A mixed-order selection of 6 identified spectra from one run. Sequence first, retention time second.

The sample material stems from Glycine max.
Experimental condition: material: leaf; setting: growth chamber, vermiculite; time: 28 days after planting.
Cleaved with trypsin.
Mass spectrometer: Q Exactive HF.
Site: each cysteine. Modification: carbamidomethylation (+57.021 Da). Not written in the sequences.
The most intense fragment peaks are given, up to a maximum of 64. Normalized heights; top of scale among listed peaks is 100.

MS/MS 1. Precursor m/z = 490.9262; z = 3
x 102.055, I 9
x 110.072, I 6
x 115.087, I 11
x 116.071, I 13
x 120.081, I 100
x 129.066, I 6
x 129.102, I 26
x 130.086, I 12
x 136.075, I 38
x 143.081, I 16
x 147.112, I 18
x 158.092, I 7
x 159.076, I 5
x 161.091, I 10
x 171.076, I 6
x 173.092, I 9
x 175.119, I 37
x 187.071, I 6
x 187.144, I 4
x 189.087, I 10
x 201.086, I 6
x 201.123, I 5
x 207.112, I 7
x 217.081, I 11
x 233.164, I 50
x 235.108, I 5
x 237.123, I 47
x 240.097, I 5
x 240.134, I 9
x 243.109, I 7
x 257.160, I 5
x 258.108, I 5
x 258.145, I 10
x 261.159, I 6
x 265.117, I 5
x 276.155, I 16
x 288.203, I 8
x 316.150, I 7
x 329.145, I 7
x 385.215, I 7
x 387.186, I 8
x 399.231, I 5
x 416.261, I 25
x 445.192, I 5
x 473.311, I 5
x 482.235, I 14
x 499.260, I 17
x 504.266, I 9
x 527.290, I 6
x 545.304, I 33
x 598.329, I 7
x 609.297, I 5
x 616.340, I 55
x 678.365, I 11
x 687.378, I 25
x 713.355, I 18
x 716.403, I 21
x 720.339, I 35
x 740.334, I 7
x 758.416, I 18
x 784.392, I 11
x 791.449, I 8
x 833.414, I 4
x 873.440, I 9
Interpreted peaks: y1 +R at 175.119 | y2 +L at 288.203 | y3 +Q at 416.261 | y4 +E at 545.304 | y5 +A at 616.340 | y6 +A at 687.378 | y7 +A at 758.416 | y8 +D at 873.440 | b2 +KQ at 257.160 | b3 +Q at 385.215 | b4 +N at 499.260 | b5 +V at 598.329 | b6 +D at 713.355 | b7 +A at 784.392 | y1-NH3 at 158.092 | y3-NH3 at 399.231 | y4-H2O at 527.290 | b2-NH3 at 240.134 | b2-H2O++ at 120.081 | b4-NH3 at 482.235 | int AA-CO at 115.087 | int AA at 143.081 | int DA-CO at 159.076 | int AE-CO at 173.092 | int DA at 187.071 | int AE at 201.086 | int EQ-H2O at 240.097 | int QN at 243.109 | int EQ at 258.108 | int NVD at 329.145 | Imm-E at 102.055
Peptide: KQQNVDAAAEQLR
Confidence: confident
Retention time: 54.1 min

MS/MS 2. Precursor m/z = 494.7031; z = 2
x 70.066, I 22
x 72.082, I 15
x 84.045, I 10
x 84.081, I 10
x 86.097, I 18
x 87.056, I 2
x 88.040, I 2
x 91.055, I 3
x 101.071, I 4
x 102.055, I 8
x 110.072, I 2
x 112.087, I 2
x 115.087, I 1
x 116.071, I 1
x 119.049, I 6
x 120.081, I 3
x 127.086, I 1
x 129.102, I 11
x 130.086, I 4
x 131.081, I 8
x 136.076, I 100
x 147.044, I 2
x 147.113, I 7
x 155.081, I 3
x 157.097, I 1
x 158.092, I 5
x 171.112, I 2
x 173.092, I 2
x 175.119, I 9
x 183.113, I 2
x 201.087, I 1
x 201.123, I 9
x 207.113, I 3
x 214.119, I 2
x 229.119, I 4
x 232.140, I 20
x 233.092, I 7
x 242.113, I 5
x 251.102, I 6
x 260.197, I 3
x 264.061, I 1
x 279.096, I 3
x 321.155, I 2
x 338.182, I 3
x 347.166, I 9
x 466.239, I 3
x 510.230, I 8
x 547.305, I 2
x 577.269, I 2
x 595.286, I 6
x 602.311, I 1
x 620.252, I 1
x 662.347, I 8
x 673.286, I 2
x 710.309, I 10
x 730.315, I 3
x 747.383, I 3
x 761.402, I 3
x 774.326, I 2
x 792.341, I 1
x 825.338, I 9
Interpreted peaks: y1 +R at 175.119 | y2 +Y at 338.182 | y3 +Q at 466.239 | y4 +E at 595.286 | y5 +D at 710.309 | y6 +D at 825.338 | b2 +YD at 279.096 | y1-NH3 at 158.092 | y2-NH3 at 321.155 | y4-H2O at 577.269 | a2 at 251.102 | Imm-E-H2O at 84.045 | Imm-D at 88.040 | Imm-Q at 101.071 | Imm-E at 102.055 | Imm-R-NH3 at 112.087 | Imm-Y at 136.076
Peptide: YDDEQYR
Confidence: confident
Retention time: 38.2 min

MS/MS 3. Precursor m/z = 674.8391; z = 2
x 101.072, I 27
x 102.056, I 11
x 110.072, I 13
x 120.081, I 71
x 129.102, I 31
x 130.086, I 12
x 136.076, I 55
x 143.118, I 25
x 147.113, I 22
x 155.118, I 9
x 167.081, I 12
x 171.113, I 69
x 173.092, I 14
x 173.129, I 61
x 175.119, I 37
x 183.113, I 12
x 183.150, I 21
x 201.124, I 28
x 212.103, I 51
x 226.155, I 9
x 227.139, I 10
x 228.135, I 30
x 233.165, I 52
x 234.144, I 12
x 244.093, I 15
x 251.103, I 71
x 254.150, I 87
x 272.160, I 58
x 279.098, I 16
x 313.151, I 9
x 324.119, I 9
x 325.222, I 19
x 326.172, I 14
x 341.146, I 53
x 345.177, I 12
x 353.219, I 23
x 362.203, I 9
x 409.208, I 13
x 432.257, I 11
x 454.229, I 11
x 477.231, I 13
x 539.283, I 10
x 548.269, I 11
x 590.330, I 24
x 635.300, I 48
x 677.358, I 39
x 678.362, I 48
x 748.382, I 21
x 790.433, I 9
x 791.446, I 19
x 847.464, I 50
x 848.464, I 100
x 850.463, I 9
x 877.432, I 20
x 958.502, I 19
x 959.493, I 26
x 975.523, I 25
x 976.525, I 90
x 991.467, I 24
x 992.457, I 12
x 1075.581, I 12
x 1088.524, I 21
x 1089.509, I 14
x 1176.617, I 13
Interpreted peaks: y1 +K at 147.113 | y2 +S at 234.144 | y3 +Q at 362.203 | y4 +D at 477.231 | y5 +A at 548.269 | y6 +S at 635.300 | y7 +I at 748.382 | y8 +E at 877.432 | y9 +N at 991.467 | y10 +P at 1088.524 | y1-H2O at 129.102 | y1-NH3 at 130.086 | y3-NH3 at 345.177 | a2 at 233.165 | Imm-Q at 101.072 | Imm-E at 102.056 | Imm-F at 120.081
Peptide: LFPNEISADQSK
Confidence: confident
Further peaks fit a co-eluting peptide: VATVQGLSGTGSLR (2+), giving b2 at 171.113 | y1 at 175.119 | b3 at 272.160 | y4 at 432.257 | y6 at 590.330 | y7 at 677.358 | y9 at 847.464 | y10 at 975.523
Retention time: 71.7 min

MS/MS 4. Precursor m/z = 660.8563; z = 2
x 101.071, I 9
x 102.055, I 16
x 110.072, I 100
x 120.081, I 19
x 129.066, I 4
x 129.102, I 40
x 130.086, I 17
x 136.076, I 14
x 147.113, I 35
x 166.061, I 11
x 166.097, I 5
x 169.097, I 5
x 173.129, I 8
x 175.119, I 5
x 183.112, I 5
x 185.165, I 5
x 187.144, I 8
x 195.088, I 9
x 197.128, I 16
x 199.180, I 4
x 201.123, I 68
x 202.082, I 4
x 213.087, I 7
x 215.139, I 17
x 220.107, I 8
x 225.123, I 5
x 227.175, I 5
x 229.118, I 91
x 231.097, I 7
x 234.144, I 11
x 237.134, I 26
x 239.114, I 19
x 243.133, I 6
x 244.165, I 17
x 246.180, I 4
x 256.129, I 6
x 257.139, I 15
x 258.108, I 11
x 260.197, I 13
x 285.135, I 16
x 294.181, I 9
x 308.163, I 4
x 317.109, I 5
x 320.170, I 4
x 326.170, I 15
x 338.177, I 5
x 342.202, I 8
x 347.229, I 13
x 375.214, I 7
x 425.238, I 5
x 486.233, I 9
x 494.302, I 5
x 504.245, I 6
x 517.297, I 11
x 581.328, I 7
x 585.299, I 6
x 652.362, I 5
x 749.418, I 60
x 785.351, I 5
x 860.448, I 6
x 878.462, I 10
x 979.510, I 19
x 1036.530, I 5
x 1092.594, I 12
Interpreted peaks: y1 +K at 147.113 | y2 +V at 246.180 | y3 +T at 347.229 | y4 +F at 494.302 | y5 +S at 581.328 | y6 +A at 652.362 | y7 +P at 749.418 | y7++ at 375.214 | y8 +E at 878.462 | y9 +T at 979.510 | y10 +L at 1092.594 | b2 +VE at 229.118 | b3 +L at 342.202 | y1-H2O at 129.102 | y1-NH3 at 130.086 | y8-H2O at 860.448 | b4-H2O at 425.238 | a2 at 201.123 | int PA at 169.097 | int LT-CO at 187.144 | int LT-H2O at 197.128 | int TE-H2O at 213.087 | int LT at 215.139 | int EL-H2O at 225.123 | int TE at 231.097 | int EL at 243.133 | int PAS at 256.129 | int PASFT at 504.245 | Imm-E at 102.055 | Imm-F at 120.081
Peptide: VELTEPASFTVK
Confidence: confident
Retention time: 87.9 min

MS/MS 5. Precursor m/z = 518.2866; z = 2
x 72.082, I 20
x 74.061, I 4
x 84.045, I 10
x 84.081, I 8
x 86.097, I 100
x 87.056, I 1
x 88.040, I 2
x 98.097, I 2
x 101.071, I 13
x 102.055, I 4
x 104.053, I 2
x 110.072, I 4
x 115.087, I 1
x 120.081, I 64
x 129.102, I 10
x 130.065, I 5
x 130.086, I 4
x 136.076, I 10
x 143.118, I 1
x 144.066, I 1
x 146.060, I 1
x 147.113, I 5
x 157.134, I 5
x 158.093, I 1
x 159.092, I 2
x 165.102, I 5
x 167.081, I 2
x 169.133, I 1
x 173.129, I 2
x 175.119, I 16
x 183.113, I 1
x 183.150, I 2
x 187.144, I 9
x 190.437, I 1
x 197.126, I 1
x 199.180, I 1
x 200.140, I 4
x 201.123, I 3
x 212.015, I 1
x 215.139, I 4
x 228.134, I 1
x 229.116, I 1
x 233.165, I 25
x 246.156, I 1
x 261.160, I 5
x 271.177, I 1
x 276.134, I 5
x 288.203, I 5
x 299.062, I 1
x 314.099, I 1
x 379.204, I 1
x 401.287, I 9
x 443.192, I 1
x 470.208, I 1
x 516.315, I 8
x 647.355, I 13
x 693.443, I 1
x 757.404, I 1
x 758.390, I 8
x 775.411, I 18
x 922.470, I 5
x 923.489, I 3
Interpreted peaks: y1 +R at 175.119 | y2 +L at 288.203 | y3 +L at 401.287 | y4 +D at 516.315 | y5 +M at 647.355 | y6 +Q at 775.411 | b2 +LF at 261.160 | y1-NH3 at 158.093 | y2-NH3 at 271.177 | y6-H2O at 757.404 | y6-NH3 at 758.390 | y6-H2O++ at 379.204 | a2 at 233.165 | int DL-CO at 201.123 | int DL at 229.116 | int FQ at 276.134 | Imm-Q-NH3 at 84.045 | Imm-L/I at 86.097 | Imm-D at 88.040 | Imm-Q at 101.071 | Imm-M at 104.053 | Imm-F at 120.081
Peptide: LFQMDLLR
Confidence: confident
Retention time: 107.1 min

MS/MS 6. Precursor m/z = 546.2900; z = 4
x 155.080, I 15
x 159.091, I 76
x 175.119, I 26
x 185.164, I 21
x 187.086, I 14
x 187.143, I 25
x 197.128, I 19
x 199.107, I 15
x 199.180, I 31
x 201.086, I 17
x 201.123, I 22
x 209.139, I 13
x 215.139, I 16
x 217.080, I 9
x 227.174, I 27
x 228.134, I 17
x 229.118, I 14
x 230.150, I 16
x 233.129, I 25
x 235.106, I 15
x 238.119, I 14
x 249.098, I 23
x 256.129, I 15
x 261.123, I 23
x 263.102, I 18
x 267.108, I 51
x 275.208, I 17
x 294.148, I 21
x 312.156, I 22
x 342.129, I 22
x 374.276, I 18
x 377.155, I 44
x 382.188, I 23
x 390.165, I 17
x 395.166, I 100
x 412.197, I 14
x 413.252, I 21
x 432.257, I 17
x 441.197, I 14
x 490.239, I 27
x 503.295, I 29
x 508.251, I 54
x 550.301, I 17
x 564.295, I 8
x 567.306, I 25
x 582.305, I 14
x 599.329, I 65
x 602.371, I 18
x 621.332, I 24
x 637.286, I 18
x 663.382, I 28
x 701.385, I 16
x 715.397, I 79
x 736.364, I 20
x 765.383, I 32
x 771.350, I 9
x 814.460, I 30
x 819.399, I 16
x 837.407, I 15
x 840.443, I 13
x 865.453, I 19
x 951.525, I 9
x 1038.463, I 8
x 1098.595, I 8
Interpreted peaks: y2 +M(ox)K at 294.148 | y5 +DEV at 637.286 | y6 +K at 765.383 | y10++ at 567.306 | b2 +EH at 267.108 | b3 +Q at 395.166 | b4 +I at 508.251 | b5 +I at 621.332 | b6 +D at 736.364 | b7 +T at 837.407 | y2-CH4SO at 230.150 | y6-CH4SO at 701.385 | b2-H2O at 249.098 | b3-H2O at 377.155 | b4-H2O at 490.239 | b7-H2O at 819.399 | int GPT-H2O at 238.119 | int GPT at 256.129
Peptide: EHQIIDTLVGPTLKDEVM(ox)K
Confidence: confident
Retention time: 96.5 min